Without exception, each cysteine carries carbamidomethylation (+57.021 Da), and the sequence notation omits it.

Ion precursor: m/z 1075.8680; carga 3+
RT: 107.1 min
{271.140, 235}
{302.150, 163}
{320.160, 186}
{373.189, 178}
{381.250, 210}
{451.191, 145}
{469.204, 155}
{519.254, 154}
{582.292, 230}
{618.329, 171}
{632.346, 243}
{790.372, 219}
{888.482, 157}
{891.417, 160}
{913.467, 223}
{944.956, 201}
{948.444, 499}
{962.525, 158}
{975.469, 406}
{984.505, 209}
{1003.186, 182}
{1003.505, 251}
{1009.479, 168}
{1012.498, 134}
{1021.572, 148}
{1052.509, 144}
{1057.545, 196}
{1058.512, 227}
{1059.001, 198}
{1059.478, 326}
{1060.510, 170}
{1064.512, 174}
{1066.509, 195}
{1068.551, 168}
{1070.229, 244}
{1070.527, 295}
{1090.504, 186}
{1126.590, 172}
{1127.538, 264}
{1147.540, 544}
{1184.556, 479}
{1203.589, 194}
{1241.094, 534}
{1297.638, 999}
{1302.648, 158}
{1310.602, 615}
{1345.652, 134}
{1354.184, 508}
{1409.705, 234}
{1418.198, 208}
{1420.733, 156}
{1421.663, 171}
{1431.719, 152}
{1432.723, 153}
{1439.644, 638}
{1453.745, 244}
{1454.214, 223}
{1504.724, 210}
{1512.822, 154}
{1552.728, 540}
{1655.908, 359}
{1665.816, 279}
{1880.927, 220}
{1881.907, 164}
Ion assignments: 1297.638 -> y22²⁺ | 1241.094 -> y21²⁺ | 1354.184 -> y23²⁺ | 1184.556 -> y20²⁺ | 975.469 -> y8 | 1127.538 -> y19²⁺ | 1003.505 -> b18-NH3²⁺ | 1453.745 -> y25²⁺ | 632.346 -> b6 | 1409.705 -> y24-NH3²⁺ | 1418.198 -> y24²⁺ | 944.956 -> y16²⁺ | 1059.001 -> y18²⁺ | 1203.589 -> y10 | 320.160 -> b3 | 1090.504 -> y9 | 373.189 -> b4-H2O | 1009.479 -> y17²⁺ | 1068.551 -> b19²⁺ | 302.150 -> b3-H2O | 1302.648 -> y11 | 519.254 -> b5 | 1345.652 -> y23-NH3²⁺
Leading candidate: AFTAQIIINHVEARDDEVIDNMQQALDR (prob. 99%)
Modified residues: none | Chemical formula: C137H221N41O47S | Monoisotopic mass: 3224.5884 Da | Explained intensity: 39% | Bond coverage: 14 of 27 | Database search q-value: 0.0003 | Residues whose order the peaks leave open: A1-T3, A13-E17, N21-R28

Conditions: Proteolysis: trypsin.